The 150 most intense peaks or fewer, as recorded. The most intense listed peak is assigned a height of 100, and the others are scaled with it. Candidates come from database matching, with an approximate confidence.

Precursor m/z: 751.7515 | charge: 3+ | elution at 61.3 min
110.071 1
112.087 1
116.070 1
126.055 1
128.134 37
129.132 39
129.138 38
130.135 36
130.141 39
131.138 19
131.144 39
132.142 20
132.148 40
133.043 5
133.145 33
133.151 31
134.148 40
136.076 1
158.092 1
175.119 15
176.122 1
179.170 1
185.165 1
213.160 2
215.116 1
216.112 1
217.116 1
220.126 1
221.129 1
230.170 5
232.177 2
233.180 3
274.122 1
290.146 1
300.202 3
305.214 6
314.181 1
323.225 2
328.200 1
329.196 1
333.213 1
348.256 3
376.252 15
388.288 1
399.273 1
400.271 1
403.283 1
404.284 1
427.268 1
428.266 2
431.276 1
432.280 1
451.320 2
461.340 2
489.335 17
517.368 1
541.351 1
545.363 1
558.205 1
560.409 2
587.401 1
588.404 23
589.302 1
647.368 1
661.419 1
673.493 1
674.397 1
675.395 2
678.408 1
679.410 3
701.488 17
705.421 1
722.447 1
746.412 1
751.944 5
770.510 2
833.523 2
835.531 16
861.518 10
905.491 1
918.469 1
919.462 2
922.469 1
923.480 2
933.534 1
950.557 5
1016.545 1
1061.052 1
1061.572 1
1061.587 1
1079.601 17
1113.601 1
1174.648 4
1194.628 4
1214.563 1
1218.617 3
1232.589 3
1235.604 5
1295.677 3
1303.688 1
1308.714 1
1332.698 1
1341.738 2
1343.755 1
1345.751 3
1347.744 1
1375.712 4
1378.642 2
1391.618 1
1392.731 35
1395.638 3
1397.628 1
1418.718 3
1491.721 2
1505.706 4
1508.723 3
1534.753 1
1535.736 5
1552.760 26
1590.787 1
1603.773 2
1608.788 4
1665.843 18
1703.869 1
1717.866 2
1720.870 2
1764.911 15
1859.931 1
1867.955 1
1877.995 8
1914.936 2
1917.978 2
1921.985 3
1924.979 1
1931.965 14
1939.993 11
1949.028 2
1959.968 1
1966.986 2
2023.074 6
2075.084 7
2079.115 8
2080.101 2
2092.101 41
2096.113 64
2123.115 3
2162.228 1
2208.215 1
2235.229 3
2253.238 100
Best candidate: [TMTpro]-AIVIC[Carbamidomethyl]PTDEDLK[TMTpro]DR (99%)
Modified residues: a TMTpro tag on the N-terminus, carbamidomethylation on C5 and a TMTpro tag on K12 | Molecular formula: C85[13C]14H167N21[15N]4O31S | Theoretical neutral mass: 2252.2332 Da | Precursor mass error: -0.2 ppm | Bonds covered: 13 of 13 | Protein match: Heterogeneous nuclear ribonucleoprotein U-like 1 (Hnrnpul1, D4A962) | Location: 530-543
Assignments: 2253.238 -> parent | 132.148 -> reporter | 134.148 -> reporter | 129.132 -> reporter | 131.144 -> reporter | 130.141 -> reporter | 129.138 -> reporter | 128.134 -> reporter | 130.135 -> reporter | 1392.731 -> y9 | 133.145 -> reporter | 133.151 -> reporter | 1552.760 -> y10 | 588.404 -> b3 | 132.142 -> reporter | 131.138 -> reporter | 1665.843 -> y11 | 489.335 -> b2 | 701.488 -> b4 | 1079.601 -> y6 | 835.531 -> y4 | 175.119 -> y1 | 376.252 -> b1 | 1764.911 -> y12 | 861.518 -> b5 | 1877.995 -> y13 | 2079.115 -> b13 | 305.214 -> whole tag | 1535.736 -> y10-17 | 950.557 -> y5 | 133.043 -> imm(C(cam)) | 1194.628 -> y7 | 1375.712 -> y9-17 | 1174.648 -> b8 | 348.256 -> a1 | 1418.718 -> b10 | 1295.677 -> y8 | 833.523 -> a5 | 461.340 -> a2 | 213.160 -> IV internal | 560.409 -> a3 | 661.419 -> DLK[TMTpro] internal | 185.165 -> IV-28 internal | 176.122 -> y1+i | 673.493 -> a4 | 722.447 -> y3 | 290.146 -> y2 | 1534.753 -> y10-18 | 558.205 -> PTDED internal | 705.421 -> y3-17 | 1061.587 -> y6-18 | 158.092 -> y1-17 | 112.087 -> imm(R-17) | 933.534 -> y5-17 | 589.302 -> y7-17(2+) | 274.122 -> IC[Carbamidomethyl] internal | 1303.688 -> b9

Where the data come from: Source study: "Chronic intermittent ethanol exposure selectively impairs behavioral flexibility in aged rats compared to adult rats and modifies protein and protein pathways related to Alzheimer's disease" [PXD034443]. Taxon: Rattus norvegicus. Sample details: material: hippocampus; time: aged (70 weeks old at start); tmt mix: ethanol gavage and water gavage rats; fraction: 1. Cleaved with trypsin. Acquisition was done on Q Exactive HF.